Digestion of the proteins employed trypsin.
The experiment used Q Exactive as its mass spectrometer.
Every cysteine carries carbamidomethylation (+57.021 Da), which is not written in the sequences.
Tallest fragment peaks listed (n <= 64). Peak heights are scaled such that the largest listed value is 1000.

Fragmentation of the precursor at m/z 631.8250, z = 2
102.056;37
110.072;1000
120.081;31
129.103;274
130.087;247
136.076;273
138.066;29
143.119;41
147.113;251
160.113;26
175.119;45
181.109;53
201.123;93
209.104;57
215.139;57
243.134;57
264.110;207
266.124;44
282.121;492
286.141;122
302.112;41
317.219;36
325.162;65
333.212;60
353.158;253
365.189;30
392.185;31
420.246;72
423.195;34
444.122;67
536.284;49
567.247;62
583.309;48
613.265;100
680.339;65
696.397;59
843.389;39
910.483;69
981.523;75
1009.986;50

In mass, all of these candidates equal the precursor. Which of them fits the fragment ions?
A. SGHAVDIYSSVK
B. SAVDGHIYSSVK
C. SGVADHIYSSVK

Choice A, SGHAVDIYSSVK. Matches (b and y ions) = 12 for A, 8 for B and 8 for C.

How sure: 0.99
Explained peaks: 110.072 is imm H, 282.121 is b3, 129.103 is y1-18, 136.076 is imm Y, 353.158 is b4, 147.113 is y1, 130.087 is y1-17, 264.110 is b3-18, 286.141 is internal-AVD, 981.523 is y9, 420.246 is y4, 910.483 is y8, 680.339 is b7, 325.162 is a4, 567.247 is b6, 333.212 is y3, 696.397 is y6, 209.104 is internal-HA, 181.109 is internal-HA-28, 583.309 is y5, 266.124 is internal-GHA, 843.389 is b8, 392.185 is internal-DIY